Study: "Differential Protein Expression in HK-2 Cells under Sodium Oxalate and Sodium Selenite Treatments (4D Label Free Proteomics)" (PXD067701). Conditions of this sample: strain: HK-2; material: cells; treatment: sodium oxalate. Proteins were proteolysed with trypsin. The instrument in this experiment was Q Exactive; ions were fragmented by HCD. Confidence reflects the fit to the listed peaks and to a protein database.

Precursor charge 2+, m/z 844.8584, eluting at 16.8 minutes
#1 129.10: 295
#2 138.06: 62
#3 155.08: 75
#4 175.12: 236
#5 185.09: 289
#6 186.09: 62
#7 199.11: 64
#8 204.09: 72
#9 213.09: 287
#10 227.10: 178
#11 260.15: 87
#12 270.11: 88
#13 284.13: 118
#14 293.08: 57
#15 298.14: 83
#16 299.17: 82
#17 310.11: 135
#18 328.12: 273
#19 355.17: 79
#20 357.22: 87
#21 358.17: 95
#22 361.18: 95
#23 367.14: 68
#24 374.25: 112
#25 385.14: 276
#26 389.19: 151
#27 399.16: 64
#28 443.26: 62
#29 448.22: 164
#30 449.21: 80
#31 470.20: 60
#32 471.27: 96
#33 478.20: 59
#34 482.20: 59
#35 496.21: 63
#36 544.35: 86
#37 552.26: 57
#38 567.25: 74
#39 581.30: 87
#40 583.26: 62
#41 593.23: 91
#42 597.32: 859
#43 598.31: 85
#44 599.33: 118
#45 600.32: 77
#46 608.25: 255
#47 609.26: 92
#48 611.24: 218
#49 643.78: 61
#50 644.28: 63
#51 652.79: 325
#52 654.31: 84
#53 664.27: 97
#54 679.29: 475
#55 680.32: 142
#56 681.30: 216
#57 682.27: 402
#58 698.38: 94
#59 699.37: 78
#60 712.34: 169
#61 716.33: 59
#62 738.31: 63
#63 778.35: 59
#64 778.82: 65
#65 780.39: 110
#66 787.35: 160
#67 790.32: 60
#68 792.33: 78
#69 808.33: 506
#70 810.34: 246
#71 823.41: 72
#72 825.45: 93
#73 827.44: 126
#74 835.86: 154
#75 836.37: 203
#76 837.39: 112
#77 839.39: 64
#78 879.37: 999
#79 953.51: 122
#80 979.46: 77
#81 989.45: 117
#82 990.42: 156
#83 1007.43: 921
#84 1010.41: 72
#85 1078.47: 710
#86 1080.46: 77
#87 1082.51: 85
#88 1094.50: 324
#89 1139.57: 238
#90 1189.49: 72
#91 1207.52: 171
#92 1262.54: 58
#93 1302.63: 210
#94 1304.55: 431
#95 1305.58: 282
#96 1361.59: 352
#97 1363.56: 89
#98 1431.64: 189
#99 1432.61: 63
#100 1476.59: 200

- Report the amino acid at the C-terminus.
  R, that is, arginine.

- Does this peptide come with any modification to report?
  Reportable modification: yes; carbamidomethylation on C12.

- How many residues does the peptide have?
  Its length is 16 residues.

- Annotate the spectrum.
  y1 +R at 175.12, y3 +GE at 361.18, y4 +S at 448.22, y5 +C[Carbamidomethyl] at 608.25, y6 +A at 679.29, y7 +E at 808.33, y8 +A at 879.37, y9 +Q at 1007.43, y10 +A at 1078.47, y11 +E at 1207.52, y12 +P at 1304.55, y12²⁺ at 652.79, y13 +G at 1361.59, y13²⁺ at 681.30, y15²⁺ +PD at 787.35, b2 +DP at 213.09, b3 +D at 328.12, b4 +G at 385.14, b5 +P at 482.20, b6 +E at 611.24, b7 +A at 682.27, b8 +Q at 810.34, b10 +AE at 1010.41, y7-H2O at 790.32, y9-NH3 at 990.42, y11-H2O at 1189.49, y12-H2O²⁺ at 643.78, y12-NH3²⁺ at 644.28, y15-H2O²⁺ at 778.35, y15-NH3²⁺ at 778.82, b3-H2O at 310.11, b4-H2O at 367.14, b6-H2O at 593.23, b7-H2O at 664.27, b8-H2O at 792.33, a2 at 185.09, p-H2O²⁺ at 835.86, GP internal at 155.08, PE-CO internal at 199.11, PE internal at 227.10, PDG internal at 270.11, GPE internal at 284.13, PEA internal at 298.14, GPEA internal at 355.17, DGPE internal at 399.16, PDGPE internal at 496.21, PDGPEA internal at 567.25, p-H2O²⁺ M+1 at 836.37

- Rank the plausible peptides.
  DPDGPEAQAEAC[Carbamidomethyl]SGER (secure, 99%)

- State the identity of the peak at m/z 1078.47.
  m/z 1078.47 is due to y10, that is, the last 10 residues (AQAEACSGER), charge 1+.

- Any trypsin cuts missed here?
  No, none.

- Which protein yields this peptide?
  H/ACA ribonucleoprotein complex subunit 2 (NHP2, Q9NX24), residues 7 to 22.

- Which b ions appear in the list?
  b2, b3, b4, b5, b6, b7, b8 and b10.